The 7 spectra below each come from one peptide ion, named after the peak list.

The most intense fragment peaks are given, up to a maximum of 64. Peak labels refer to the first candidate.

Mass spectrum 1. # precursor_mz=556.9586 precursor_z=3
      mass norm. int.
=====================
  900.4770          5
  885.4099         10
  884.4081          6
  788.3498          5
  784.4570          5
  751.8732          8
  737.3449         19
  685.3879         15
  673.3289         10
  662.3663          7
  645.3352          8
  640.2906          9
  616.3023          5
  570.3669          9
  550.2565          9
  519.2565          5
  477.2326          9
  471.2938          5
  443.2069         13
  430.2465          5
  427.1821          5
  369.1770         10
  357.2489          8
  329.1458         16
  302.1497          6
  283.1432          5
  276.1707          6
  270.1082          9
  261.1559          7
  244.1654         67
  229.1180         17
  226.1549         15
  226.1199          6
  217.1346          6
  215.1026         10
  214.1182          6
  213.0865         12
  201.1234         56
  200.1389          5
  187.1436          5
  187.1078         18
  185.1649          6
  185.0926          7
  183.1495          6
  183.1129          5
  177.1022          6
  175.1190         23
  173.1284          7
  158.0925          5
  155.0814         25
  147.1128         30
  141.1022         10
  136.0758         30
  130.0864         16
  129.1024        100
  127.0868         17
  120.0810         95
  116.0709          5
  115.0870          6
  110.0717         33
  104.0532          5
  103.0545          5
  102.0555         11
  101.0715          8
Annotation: 102.0555: imm. E; 120.0810: imm. F; 127.0868: a2; 129.1024: y1-H2O; 130.0864: y1-NH3; 147.1128: y1; 155.0814: b2; 226.1549: y2-H2O; 244.1654: y2; 270.1082: internal-GPD; 302.1497: b3; 329.1458: internal-DVN; 357.2489: y3; 369.1770: internal-GPDV; 427.1821: internal-PDVD; 430.2465: b4; 443.2069: b9 2+; 471.2938: y4; 550.2565: b11 2+; 570.3669: y5; 640.2906: internal-PDVDVN; 645.3352: a7; 673.3289: b7; 685.3879: y6; 784.4570: y7; 885.4099: b9
Sequence: PGFKGEGPDVDVNLPK
Estimated probability: 0.99
Competing matches: n/a
Modifications: none | Order not shown by the fragments: P1-G2, G5-G7, P8-D9

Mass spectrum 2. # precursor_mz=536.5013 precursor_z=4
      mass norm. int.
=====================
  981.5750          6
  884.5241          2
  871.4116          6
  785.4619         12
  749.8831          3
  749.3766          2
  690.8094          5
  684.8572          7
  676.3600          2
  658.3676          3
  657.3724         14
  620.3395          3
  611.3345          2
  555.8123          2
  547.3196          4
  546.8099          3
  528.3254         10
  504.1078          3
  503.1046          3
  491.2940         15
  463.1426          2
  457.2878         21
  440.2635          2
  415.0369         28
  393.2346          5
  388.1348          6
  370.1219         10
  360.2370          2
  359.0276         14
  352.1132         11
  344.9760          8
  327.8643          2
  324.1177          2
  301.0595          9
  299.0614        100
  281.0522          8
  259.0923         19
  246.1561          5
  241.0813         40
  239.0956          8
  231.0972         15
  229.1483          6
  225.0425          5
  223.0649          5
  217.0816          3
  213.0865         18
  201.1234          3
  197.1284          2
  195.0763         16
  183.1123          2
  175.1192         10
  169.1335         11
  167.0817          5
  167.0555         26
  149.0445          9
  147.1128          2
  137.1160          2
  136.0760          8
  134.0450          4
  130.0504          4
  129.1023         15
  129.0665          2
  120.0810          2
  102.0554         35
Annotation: 102.0554: a1; 169.1335: internal-PV-CO; 175.1192: y1; 197.1284: internal-PV; 229.1483: y4 2+; 231.0972: a2; 241.0813: b2-H2O; 259.0923: b2; 327.8643: y9 3+; 360.2370: y3; 370.1219: b3-H2O; 388.1348: b3; 393.2346: y7 2+; 440.2635: y4-NH3; 457.2878: y4; 491.2940: y9 2+; 528.3254: y5; 546.8099: y10-H2O 2+; 555.8123: y10 2+; 611.3345: y11-H2O 2+; 620.3395: y11 2+; 657.3724: y6; 684.8572: y12 2+; 749.3766: y13 2+; 749.8831: y13 2+ 13C; 785.4619: y7; 884.5241: y8; 981.5750: y9
Sequence: EEEEEEEEEPVKEAPGKR
Estimated probability: 0.99
Competing matches: n/a
Modifications: none | Order not shown by the fragments: G16-K17

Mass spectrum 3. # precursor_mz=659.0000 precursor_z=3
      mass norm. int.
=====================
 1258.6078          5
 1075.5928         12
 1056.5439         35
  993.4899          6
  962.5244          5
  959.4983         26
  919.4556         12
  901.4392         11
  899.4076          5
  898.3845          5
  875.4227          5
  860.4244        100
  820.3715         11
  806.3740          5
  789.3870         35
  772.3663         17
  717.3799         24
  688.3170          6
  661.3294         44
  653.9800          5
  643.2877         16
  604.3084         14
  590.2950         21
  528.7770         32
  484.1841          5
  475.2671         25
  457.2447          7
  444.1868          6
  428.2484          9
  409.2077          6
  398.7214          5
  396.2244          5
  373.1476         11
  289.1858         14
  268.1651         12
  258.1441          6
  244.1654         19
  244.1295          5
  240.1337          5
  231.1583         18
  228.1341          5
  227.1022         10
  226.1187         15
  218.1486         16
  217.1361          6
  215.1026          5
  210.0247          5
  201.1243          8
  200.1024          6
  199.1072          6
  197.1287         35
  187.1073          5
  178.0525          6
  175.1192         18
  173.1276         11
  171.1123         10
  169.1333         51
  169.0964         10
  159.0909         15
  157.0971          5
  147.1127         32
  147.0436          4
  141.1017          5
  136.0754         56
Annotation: 147.1127: y1; 159.0909: imm. W; 169.1333: internal-PV-CO; 171.1123: internal-VA; 187.1073: a2; 197.1287: internal-PV; 200.1024: internal-AQ; 201.1243: y2-NH3; 215.1026: b2; 218.1486: y2; 244.1295: internal-DK; 268.1651: internal-PVA; 289.1858: y3; 373.1476: internal-ADW; 396.2244: internal-PVAQ; 444.1868: internal-ADWA; 457.2447: b4; 475.2671: y4; 528.7770: y10 2+; 590.2950: y5; 604.3084: b5; 661.3294: y6; 772.3663: y7-NH3; 789.3870: y7; 860.4244: y8; 901.4392: b8-H2O; 919.4556: b8; 959.4983: y9; 1056.5439: y10; 1258.6078: y12
Sequence: VDKNFIN[+0.9840]SPVAQADWAAK
Estimated probability: 0.99
Competing matches: n/a
Modifications: deamidation on N7 | Order not shown by the fragments: V1-D2, K3-N4, N7-S8

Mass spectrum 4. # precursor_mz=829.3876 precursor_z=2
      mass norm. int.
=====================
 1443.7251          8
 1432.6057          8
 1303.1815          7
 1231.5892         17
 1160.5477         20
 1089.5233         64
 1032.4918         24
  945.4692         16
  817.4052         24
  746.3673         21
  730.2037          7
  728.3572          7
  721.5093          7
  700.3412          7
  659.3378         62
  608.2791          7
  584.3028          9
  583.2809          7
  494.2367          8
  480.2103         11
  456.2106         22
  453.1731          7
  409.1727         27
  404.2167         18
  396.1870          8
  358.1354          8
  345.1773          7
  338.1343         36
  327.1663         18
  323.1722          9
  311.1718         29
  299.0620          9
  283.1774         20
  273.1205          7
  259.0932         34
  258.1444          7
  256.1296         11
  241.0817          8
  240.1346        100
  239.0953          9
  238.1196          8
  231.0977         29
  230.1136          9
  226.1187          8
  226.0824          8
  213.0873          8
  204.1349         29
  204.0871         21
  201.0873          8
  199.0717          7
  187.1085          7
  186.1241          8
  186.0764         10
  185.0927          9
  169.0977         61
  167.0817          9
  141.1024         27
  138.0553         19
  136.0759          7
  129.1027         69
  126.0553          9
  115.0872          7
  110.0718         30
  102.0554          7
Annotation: 102.0554: a1; 141.1024: internal-PA-CO; 167.0817: internal-SP-H2O; 169.0977: internal-PA; 185.0927: internal-SP; 186.1241: y2-H2O; 187.1085: y2-NH3; 201.0873: internal-AE; 204.1349: y2; 230.1136: internal-AAS; 231.0977: a2; 238.1196: internal-ASP-H2O; 240.1346: internal-PAA; 241.0817: b2-H2O; 256.1296: internal-ASP; 258.1444: internal-EK; 259.0932: b2; 273.1205: internal-AGSG; 311.1718: internal-PAAA; 327.1663: internal-AASP; 338.1343: b3-H2O; 404.2167: y4; 409.1727: b4-H2O; 456.2106: internal-PSAAE; 480.2103: b5-H2O; 584.3028: internal-PSAAEK; 608.2791: b7-H2O; 659.3378: y7; 700.3412: y17 2+; 728.3572: y8-H2O; 746.3673: y8; 817.4052: y9; 945.4692: y11; 1032.4918: y12; 1089.5233: y13; 1160.5477: y14; 1231.5892: y15
Sequence: EEPAAAGSGAASPSAAEKG
Estimated probability: 0.99
Competing matches: n/a
Modifications: none | Order not shown by the fragments: P3-A4, G9-A10, P13-A15, A16-E17, K18-G19

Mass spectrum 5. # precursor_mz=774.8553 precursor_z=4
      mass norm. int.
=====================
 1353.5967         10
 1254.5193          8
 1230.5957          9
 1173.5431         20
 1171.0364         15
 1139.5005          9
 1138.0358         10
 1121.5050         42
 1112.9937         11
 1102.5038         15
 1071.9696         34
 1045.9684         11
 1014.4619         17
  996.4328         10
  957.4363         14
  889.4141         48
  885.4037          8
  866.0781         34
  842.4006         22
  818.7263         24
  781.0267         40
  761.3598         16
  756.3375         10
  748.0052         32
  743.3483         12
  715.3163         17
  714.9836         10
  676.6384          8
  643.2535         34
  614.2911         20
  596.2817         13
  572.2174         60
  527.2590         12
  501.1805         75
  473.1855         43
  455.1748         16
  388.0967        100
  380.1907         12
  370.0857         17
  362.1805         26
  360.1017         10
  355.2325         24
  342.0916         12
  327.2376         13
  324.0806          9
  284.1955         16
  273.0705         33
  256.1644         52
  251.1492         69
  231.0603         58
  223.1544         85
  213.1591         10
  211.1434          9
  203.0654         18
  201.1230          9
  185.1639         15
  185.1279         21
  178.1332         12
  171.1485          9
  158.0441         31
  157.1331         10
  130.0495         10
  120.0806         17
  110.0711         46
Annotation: 120.0806: imm. F; 130.0495: a1; 157.1331: internal-IA-CO; 158.0441: b1; 185.1279: internal-IA; 185.1639: internal-LV-CO; 203.0654: internal-DD-CO; 213.1591: internal-LV; 231.0603: internal-DD; 256.1644: internal-IAA; 273.0705: b2; 284.1955: internal-ALV; 355.2325: internal-AALV; 360.1017: a3; 370.0857: b3-H2O; 388.0967: b3; 473.1855: a4; 501.1805: b4; 572.2174: b5; 643.2535: b6; 676.6384: y20 3+; 714.9836: y21 3+; 715.3163: y21 3+ 13C; 748.0052: y22 3+; 756.3375: b7; 781.0267: y23 3+; 818.7263: y24 3+; 842.4006: y25 3+; 866.0781: y26 3+; 885.4037: y17 2+; 957.4363: y19 2+; 1014.4619: y20 2+; 1071.9696: y21 2+; 1112.9937: y22-NH3 2+; 1121.5050: y22 2+; 1171.0364: y23 2+; 1254.5193: b25 2+
Sequence: [+42.0106]-DDDIAALVVDNGSGMC[+57.0215]KAGFAGDDAPRAVF
Estimated probability: 0.90
Competing matches: n/a
Modifications: acetylation on the N-terminus and carbamidomethylation on C16 | Order not shown by the fragments: G12-S13, G14-A25, P26-F30

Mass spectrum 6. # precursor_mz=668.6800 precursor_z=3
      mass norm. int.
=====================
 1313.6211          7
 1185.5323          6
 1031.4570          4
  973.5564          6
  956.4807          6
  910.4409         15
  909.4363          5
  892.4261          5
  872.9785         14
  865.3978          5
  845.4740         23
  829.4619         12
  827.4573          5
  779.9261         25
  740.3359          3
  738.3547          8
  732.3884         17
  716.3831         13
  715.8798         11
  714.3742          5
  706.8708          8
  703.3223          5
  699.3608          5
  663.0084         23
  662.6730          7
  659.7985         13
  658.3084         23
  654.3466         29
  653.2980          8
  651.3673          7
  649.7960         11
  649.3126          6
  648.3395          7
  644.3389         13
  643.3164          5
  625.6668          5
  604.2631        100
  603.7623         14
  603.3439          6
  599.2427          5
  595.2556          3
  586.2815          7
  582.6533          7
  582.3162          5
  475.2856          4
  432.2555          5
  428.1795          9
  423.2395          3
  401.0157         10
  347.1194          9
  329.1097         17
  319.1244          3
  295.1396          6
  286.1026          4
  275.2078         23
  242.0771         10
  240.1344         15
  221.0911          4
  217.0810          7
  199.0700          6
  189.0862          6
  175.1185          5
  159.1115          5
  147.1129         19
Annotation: 147.1129: y1; 189.0862: internal-ES-CO; 199.0700: internal-ES-H2O; 217.0810: internal-ES; 242.0771: b2-H2O; 275.2078: y2; 319.1244: a3; 329.1097: b3-H2O; 347.1194: b3; 423.2395: y7 2+; 428.1795: b4-H2O; 475.2856: y4; 582.3162: y15 3+; 582.6533: y15 3+ 13C; 603.3439: y5; 651.3673: y11 2+; 662.6730: prec-H2O 3+; 663.0084: prec-NH3 3+; 703.3223: b6; 706.8708: y12-H2O 2+; 714.3742: y6-H2O; 715.8798: y12 2+; 716.3831: y12 2+ 13C; 732.3884: y6; 779.9261: y13 2+; 827.4573: y7-H2O; 829.4619: y14 2+; 845.4740: y7; 872.9785: y15 2+; 973.5564: y8; 1031.4570: b9
Sequence: [+43.0058]-SESVKEAQEKLEQAEKK
Estimated probability: 0.99
Competing matches: n/a
Modifications: carbamylation on the N-terminus | Order not shown by the fragments: S1-E2, A7-E9, A14-E15

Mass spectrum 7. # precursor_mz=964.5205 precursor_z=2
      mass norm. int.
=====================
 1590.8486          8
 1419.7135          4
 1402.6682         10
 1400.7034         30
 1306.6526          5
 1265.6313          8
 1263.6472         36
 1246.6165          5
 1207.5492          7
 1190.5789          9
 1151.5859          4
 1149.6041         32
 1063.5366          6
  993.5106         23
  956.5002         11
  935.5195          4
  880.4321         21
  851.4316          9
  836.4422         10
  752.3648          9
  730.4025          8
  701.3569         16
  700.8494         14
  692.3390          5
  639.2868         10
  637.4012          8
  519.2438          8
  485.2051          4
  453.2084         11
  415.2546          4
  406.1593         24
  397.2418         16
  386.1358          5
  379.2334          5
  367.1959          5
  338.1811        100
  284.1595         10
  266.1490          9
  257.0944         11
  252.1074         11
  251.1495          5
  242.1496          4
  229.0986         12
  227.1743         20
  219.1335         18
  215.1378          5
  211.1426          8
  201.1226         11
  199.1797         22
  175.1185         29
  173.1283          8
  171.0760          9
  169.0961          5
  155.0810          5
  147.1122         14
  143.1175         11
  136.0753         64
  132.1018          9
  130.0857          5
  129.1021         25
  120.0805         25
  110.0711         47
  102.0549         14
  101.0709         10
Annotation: 101.0709: imm. Q; 110.0711: imm. H; 136.0753: imm. Y; 173.1283: internal-SL-CO; 175.1185: y1; 199.1797: a2; 201.1226: internal-SL; 215.1378: internal-LT; 227.1743: b2; 242.1496: internal-IQ; 251.1495: internal-LH; 252.1074: internal-HN; 338.1811: y2; 397.2418: b4-H2O; 415.2546: b4; 453.2084: y3; 639.2868: y4; 692.3390: y11-NH3 2+; 700.8494: y11 2+; 701.3569: y11 2+ 13C; 752.3648: y5; 851.4316: y14 2+; 880.4321: y6; 935.5195: b9; 993.5106: y7; 1149.6041: y9; 1246.6165: y10-NH3; 1263.6472: y10; 1400.7034: y11; 1590.8486: b14
Sequence: ILTSLHNGVIQLWDYR
Estimated probability: 0.99
Competing matches: n/a
Modifications: none | Order not shown by the fragments: T3-S4, G8-V9

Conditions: Sample source (organism): Homo sapiens. The fragments were produced by HCD.